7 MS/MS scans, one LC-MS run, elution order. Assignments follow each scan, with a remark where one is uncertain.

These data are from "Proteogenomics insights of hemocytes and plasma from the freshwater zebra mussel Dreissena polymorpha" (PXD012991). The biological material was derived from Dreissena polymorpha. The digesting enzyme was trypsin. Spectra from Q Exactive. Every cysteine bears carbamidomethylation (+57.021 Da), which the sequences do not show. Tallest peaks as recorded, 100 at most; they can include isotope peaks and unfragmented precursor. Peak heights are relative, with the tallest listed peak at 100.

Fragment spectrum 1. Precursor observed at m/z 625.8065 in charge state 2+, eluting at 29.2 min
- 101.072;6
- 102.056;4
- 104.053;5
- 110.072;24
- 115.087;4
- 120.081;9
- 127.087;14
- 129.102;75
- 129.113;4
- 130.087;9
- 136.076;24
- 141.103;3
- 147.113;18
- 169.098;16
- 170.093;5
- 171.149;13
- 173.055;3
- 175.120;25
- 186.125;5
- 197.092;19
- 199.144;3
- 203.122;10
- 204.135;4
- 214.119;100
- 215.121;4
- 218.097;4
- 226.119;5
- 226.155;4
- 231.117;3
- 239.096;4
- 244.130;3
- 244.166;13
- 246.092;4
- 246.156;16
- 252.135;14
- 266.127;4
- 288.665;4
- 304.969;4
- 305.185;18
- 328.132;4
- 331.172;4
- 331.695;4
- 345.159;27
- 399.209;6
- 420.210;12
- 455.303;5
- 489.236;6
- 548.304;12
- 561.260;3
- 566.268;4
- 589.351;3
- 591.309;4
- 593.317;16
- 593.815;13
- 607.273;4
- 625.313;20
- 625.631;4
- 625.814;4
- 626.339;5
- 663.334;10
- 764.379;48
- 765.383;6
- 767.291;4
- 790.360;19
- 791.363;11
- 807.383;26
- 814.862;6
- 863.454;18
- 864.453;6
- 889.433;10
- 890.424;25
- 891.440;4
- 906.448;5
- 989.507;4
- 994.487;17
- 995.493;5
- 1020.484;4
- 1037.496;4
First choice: no confident match

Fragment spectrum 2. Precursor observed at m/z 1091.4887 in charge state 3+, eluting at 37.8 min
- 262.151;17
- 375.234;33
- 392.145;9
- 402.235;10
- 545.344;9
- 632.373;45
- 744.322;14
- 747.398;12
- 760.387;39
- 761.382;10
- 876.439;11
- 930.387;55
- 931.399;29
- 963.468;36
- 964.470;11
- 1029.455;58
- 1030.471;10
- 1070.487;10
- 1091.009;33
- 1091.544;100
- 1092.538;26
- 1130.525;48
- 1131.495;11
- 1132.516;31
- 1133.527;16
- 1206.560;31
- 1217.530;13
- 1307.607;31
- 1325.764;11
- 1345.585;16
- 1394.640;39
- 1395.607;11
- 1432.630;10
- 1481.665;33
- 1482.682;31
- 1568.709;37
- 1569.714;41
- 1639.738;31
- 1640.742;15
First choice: SNQREEADVTSQSAEASSSTDQSEDSGIISR picked at isotope +1 - near certain, 99%
Modifications: none
Calculated monoisotopic mass: 3270.4356 Da
Fragment ions: y2 at 262.151; y3 at 375.234; y5 at 545.344; y6 at 632.373; b6 at 744.322; y7 at 747.398; y8 at 876.439; b8 at 930.387; y9 at 963.468; y9 13C at 964.470; b9 at 1029.455; b10 at 1130.525; y11 at 1206.560; b11 at 1217.530; y12 at 1307.607; b12 at 1345.585; y13 at 1394.640; b13 at 1432.630; y14 at 1481.665; y15 at 1568.709; y15 13C at 1569.714; y16 at 1639.738; y16 13C at 1640.742

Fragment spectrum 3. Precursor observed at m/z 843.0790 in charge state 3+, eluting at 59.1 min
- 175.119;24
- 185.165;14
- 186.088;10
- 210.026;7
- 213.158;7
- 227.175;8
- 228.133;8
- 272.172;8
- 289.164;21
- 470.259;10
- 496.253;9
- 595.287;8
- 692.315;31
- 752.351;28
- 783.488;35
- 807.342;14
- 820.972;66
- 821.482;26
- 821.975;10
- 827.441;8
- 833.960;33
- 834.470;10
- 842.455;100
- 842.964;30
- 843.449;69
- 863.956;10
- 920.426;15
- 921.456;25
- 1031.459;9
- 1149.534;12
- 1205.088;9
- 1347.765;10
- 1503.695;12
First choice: GAGQGGLALAIDGPAETQIN(deam)CKDNR - very likely, 85%
Modifications: deamidation on N20
Calculated monoisotopic mass: 2526.2133 Da
Precursor error: +0.8 ppm
Fragment ions: y1 at 175.119; b3 at 186.088; int. GGL at 228.133; y2 at 289.164; b8-NH3 at 595.287; y5 at 692.315; y13 2+ at 752.351; y6 at 807.342; y7 at 920.426; y8-NH3 at 1031.459; y9 at 1149.534; y13 at 1503.695

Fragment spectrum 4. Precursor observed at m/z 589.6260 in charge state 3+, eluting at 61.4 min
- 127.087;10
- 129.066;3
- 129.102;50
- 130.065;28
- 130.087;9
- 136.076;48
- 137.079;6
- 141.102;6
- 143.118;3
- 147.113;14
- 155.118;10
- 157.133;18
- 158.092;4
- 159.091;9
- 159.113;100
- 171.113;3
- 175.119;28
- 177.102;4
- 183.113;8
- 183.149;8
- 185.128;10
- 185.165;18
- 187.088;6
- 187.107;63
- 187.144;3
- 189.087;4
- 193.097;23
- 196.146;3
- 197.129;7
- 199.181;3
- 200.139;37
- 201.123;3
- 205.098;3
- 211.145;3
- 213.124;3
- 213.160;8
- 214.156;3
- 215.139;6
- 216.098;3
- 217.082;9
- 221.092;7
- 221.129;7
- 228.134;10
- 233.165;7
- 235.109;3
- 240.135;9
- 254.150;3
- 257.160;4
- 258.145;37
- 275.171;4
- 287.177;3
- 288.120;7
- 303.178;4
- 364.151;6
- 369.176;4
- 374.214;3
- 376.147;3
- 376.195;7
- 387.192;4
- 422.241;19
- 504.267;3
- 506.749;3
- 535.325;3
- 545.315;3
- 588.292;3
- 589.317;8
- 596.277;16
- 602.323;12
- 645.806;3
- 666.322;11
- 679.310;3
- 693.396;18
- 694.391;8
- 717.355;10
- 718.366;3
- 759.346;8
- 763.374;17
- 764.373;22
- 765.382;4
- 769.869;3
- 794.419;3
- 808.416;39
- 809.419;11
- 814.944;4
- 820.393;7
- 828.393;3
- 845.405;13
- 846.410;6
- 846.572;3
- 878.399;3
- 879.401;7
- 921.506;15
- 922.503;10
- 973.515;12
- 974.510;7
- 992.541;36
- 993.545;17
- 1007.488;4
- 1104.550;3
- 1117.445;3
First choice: NIFTDAMKQDVEAQR picked at isotope +1 - very likely, 90%
Modifications: none
Calculated monoisotopic mass: 1764.8465 Da
Fragment ions: y1-NH3 at 158.092; y1 at 175.119; a2 at 200.139; b2 at 228.134; y2 at 303.178; y3 at 374.214; y5 at 602.323; y11 2+ at 645.806; y6 at 717.355; y13 2+ at 769.869; y7-NH3 at 828.393; y7 at 845.405; y7 13C at 846.410; y8 at 973.515; y8 13C at 974.510; y9 at 1104.550

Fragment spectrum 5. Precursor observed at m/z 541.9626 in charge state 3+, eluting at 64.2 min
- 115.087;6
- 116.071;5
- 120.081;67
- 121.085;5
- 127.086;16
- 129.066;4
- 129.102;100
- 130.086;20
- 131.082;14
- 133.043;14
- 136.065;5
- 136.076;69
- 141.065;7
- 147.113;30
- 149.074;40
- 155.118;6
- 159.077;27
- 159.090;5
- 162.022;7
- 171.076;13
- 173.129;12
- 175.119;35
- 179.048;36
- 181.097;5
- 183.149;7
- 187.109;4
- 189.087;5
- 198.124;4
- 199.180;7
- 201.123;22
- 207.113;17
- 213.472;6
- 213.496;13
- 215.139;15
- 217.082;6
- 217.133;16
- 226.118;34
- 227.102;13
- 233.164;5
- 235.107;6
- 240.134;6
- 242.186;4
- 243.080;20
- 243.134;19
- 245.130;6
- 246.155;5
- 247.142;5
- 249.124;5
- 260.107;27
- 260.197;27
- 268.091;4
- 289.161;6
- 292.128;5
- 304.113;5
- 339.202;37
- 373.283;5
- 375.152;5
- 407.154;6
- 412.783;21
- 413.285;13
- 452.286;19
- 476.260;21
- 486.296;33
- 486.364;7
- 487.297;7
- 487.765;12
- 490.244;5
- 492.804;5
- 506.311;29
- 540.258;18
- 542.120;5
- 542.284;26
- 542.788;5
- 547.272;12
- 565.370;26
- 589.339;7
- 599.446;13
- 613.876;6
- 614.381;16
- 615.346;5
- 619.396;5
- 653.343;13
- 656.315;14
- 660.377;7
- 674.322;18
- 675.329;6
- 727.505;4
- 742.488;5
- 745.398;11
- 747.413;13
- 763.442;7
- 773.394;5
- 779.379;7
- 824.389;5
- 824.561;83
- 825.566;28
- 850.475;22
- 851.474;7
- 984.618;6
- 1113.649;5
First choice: ARDFPSVSGSIIFAR picked at isotope +1 - very likely, 90%
Modifications: none
Calculated monoisotopic mass: 1621.8576 Da
Fragment ions: imm. F at 120.081; imm. F 13C at 121.085; y1 at 175.119; y2 at 246.155; b4 at 490.244; y4 at 506.311; y5 at 619.396; b6-H2O at 656.315; b6 at 674.322; b6 13C at 675.329; a7 at 745.398; y7 at 763.442; b7 at 773.394; y8 at 850.475; y8 13C at 851.474

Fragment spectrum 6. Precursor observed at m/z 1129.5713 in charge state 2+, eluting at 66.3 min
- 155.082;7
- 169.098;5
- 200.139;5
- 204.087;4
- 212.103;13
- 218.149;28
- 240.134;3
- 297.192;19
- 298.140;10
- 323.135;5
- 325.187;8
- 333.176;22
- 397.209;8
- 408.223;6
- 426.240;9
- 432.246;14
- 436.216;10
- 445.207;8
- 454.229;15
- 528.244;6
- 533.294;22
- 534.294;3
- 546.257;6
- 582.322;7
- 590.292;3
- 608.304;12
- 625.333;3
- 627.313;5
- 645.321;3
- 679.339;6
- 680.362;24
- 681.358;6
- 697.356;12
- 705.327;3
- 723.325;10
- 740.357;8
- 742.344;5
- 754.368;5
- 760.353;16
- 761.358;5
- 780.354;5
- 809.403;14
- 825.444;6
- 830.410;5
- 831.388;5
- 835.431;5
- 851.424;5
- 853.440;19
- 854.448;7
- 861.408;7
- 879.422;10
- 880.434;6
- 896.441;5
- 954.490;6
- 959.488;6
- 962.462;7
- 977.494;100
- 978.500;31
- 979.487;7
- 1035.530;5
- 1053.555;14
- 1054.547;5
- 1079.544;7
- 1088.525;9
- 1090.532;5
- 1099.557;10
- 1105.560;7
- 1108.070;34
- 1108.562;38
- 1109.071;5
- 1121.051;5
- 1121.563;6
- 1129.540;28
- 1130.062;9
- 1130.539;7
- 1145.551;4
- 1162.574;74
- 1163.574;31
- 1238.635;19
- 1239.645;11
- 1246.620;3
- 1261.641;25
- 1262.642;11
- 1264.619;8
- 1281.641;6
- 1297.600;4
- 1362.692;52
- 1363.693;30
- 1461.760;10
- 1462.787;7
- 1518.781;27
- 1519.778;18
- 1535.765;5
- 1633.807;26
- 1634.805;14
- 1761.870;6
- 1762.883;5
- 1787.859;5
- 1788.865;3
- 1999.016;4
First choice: GPGLEK(carb)DGVTVGQPAEFTVDAK - very likely, 90%
Modifications: carbamylation on K6
Calculated monoisotopic mass: 2257.1226 Da
Precursor error: +2.4 ppm
Fragment ions: b2 at 155.082; int. PA at 169.098; y2-H2O at 200.139; b3 at 212.103; y2 at 218.149; a4 at 297.192; int. PAE at 298.140; b4 at 325.187; y3 at 333.176; int. PGLE at 397.209; y4 at 432.246; b5-H2O at 436.216; int. PAEF at 445.207; b5 at 454.229; y5 at 533.294; y5 13C at 534.294; int. PAEFT at 546.257; b6-NH3 at 608.304; b6 at 625.333; int. PAEFTV at 645.321; y6 at 680.362; b7-NH3 at 723.325; b7 at 740.357; b8-NH3 at 780.354; y7 at 809.403; b9-NH3 at 879.422; b9 at 896.441; y9-H2O at 959.488; y9 at 977.494; y9 13C at 978.500; b10-H2O at 979.487; b11-NH3 at 1079.544; y10-NH3 at 1088.525; y10 at 1105.560; prec-NH3 2+ at 1121.051; y11-NH3 at 1145.551; y11 at 1162.574; y11 13C at 1163.574; y12 at 1261.641; y12 13C at 1262.642; b13-NH3 at 1264.619; b13 at 1281.641; y13 at 1362.692; y13 13C at 1363.693; y14 at 1461.760; y15 at 1518.781; y15 13C at 1519.778; y16 at 1633.807; y16 13C at 1634.805

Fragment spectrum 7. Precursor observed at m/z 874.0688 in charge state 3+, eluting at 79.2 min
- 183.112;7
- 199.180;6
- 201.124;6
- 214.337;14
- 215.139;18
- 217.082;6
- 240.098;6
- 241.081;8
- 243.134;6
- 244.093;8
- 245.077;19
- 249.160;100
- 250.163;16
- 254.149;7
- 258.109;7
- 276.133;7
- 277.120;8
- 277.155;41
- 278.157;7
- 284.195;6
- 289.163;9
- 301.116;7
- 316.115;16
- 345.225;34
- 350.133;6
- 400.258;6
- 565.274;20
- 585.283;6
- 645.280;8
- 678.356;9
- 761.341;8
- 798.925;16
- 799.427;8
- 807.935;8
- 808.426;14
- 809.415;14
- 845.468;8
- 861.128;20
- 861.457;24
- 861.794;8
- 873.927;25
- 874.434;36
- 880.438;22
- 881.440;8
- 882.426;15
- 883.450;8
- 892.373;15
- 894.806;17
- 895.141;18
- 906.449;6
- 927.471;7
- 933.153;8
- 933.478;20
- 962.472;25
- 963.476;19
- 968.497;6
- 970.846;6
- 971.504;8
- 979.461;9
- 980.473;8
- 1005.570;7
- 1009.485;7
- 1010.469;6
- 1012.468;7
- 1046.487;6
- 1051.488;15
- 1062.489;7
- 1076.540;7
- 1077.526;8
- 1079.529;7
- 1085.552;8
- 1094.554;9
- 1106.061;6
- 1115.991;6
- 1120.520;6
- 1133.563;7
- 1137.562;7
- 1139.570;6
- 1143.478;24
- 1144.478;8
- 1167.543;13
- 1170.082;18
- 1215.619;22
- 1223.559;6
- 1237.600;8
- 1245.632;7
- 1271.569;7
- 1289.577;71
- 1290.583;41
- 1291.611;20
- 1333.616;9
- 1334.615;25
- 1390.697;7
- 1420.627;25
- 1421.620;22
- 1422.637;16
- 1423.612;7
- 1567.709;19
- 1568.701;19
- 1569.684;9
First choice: YIISAGGDQFFMPDDSRFYFDK picked at isotope +1 - toss-up, 60%
Fragment ions: a2 at 249.160; a2 13C at 250.163; b2 at 277.155; b2 13C at 278.157; int. GDQ at 301.116; y7 at 962.472; y7 13C at 963.476; y10-H2O at 1271.569; y10 at 1289.577; y10 13C at 1290.583; y11 at 1420.627; y11 13C at 1421.620; y12 at 1567.709; y12 13C at 1568.701